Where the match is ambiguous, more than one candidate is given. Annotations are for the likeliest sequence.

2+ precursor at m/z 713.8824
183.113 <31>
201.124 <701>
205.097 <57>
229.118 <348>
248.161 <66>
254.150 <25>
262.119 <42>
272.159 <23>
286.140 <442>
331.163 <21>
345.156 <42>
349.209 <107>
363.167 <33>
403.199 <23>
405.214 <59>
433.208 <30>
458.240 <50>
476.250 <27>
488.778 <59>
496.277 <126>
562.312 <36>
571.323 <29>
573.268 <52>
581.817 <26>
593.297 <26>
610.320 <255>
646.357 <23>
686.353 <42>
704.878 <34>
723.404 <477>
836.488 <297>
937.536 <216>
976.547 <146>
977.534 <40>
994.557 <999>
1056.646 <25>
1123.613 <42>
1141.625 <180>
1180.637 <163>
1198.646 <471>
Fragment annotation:
- 248.161: y2+ +TK
- 349.209: y3+ +T
- 496.277: y4+ +F
- 610.320: y5+ +N
- 723.404: y6+ +L
- 836.488: y7+ +I
- 937.536: y8+ +T
- 994.557: y9+ +G
- 1141.625: y10+ +F
- 1198.646: y11+ +G
- 229.118: b2+ +DL
- 286.140: b3+ +G
- 433.208: b4+ +F
- 593.297: y5-NH3+
- 976.547: y9-H2O+
- 977.534: y9-NH3+
- 488.778: y9-H2O++
- 1123.613: y10-H2O+
- 562.312: y10-H2O++
- 1180.637: y11-H2O+
- 573.268: b6-H2O+
- 686.353: b7-H2O+
- 201.124: a2+
- 405.214: a4+
- 704.878: prec-H2O++
- 205.097: internal-GF
- 254.150: internal-GTI-H2O
- 262.119: internal-NF
- 272.159: internal-GTI
- 345.156: internal-NFT-H2O
- 363.167: internal-NFT
- 476.250: internal-LNFT
ID: DLGFGTILNFTTK - 99%
Mods: none | Precursor error: -0.1 ppm | Explained intensity: 96% | Cleavages seen: 10 of 12 | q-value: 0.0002 | Observed mass: 1425.750 Da | Residues whose order the peaks leave open: D1-L2, T12-K13

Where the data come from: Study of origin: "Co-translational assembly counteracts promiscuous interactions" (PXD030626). The material is from Saccharomyces cerevisiae. Digested with trypsin. MS used: Orbitrap Fusion Lumos. Processing: isotope clusters collapsed and converted to charge 1; other peaks left as measured.